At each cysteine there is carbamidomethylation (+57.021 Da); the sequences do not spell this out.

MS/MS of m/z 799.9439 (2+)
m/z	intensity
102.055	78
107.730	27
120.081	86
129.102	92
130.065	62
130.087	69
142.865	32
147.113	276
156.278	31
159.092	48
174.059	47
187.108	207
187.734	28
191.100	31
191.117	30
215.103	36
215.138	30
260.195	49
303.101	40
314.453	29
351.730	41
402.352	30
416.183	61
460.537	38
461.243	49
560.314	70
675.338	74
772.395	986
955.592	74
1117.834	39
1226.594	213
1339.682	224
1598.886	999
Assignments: 102.055 immonium E | 129.102 y1-18 | 130.087 y1-17 | 147.113 y1 | 174.059 b1 | 260.195 y2 | 303.101 b2 | 351.730 y6^2+ | 416.183 b3 | 955.592 y8 | 1226.594 b10 | 1339.682 b11 | 1598.886 prec
Ranked matches:
1) [Acetyl]-MEIIDRPLSEIIK [99%]
Modified residues: acetylation on the N-terminus; Calculated monoisotopic mass: 1597.8749 Da; Mass error: -1.1 ppm; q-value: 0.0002; Protein's organism: Trypanosoma brucei; Residues the ladder does not order: I4-D5, R6-P7, L8-E10

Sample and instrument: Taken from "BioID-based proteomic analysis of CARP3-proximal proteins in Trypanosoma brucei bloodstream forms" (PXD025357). The sample was sourced from Trypanosoma brucei. Recorded for this sample: material: cells; time: bloodstream form. The digestion used trypsin. Spectra were acquired on Q Exactive. Where isotope peaks gave a fragment's charge, it was converted to its singly charged m/z.